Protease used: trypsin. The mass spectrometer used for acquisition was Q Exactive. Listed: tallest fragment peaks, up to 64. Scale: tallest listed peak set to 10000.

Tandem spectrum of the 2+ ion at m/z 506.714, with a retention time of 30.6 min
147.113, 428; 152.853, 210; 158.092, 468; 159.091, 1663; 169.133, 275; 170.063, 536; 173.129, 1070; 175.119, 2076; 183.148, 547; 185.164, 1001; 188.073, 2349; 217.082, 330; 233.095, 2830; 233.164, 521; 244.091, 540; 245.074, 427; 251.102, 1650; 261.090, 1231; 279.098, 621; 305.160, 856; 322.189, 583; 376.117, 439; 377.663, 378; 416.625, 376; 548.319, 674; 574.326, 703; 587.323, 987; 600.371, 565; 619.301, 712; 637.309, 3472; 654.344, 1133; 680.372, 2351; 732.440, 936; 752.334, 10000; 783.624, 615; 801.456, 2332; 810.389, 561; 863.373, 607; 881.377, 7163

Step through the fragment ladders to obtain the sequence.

The precursor at m/z 506.714 with charge 2+ has a neutral mass of 1011.413 Da.

Take water plus a proton (19.018) as the start and read the y series from the C-terminus:
y1 175.119: +156.101 = R
y2 322.189: +147.070 = F
y4 637.309: +315.120 = a mass that would fit E + W
y5 752.334: +115.025 = D
y6 881.377: +129.043 = E
Remainder from the last y ion to MH+: 131.04 = M

We read the b series from the N-terminus, starting from a proton (1.007):
b2 261.090: +260.083 = a mass that would fit E + M
b3 376.117: +115.027 = D

These steps get as far as MED{315.120}FR, leaving the gaps open.

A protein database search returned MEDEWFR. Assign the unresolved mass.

The gap of 315.120 is EW, calculated 315.122.
Peptide mass: 1011.412 Da (calculated).

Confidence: high, 99%
Peak identities: 158.092 = y1-NH3; 159.091 = immonium W; 175.119 = y1; 217.082 = internal ED-CO; 233.095 = a2; 245.074 = internal ED; 261.090 = b2; 305.160 = y2-NH3; 322.189 = y2; 376.117 = b3; 619.301 = y4-H2O; 637.309 = y4; 752.334 = y5; 863.373 = y6-H2O; 881.377 = y6